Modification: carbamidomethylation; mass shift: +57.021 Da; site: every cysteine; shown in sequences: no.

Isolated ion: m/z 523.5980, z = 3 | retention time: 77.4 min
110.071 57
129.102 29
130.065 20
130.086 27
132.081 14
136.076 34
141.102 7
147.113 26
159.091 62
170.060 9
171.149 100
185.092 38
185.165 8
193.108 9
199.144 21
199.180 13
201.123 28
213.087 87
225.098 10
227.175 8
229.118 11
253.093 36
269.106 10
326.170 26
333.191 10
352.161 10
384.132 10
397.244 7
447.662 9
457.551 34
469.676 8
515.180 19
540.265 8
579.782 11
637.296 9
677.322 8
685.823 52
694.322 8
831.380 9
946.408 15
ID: VVPDLVDHMETWK (99%)
Mods: none | Precursor mass error: +1.1 ppm | Intensity explained: 82% | Backbone bonds with an ion: 8 of 12 | Observed mass: 1567.772 Da | Order taken from the database: L5-V6, M9-T11
Peak assignments:
147.11: y1
333.19: y2
694.32: y5
831.38: y6
946.41: y7
579.78: y9++
637.30: y10++
685.82: y11++
457.55: y11+++
199.14: b2
129.10: y1-H2O
130.09: y1-NH3
171.15: a2
185.09: internal PD-CO
201.12: internal DL-CO
213.09: internal PD
225.10: internal DH-CO
229.12: internal DL
253.09: internal DH
269.11: internal HM
326.17: internal PDL
352.16: internal VDH
384.13: internal DHM
540.27: internal PDLVD
677.32: internal PDLVDH
110.07: H immonium
159.09: W immonium

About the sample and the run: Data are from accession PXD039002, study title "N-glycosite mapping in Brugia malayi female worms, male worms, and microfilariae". Sample: Brugia malayi. Recorded for this sample: material: microfilariae; time: microfilariae; treatment: PNGase F deglycosylation in 18O water; extract: total tryptic peptides (no enrichment). Digestion enzyme: trypsin. Instrument = Q Exactive; fragmentation = HCD.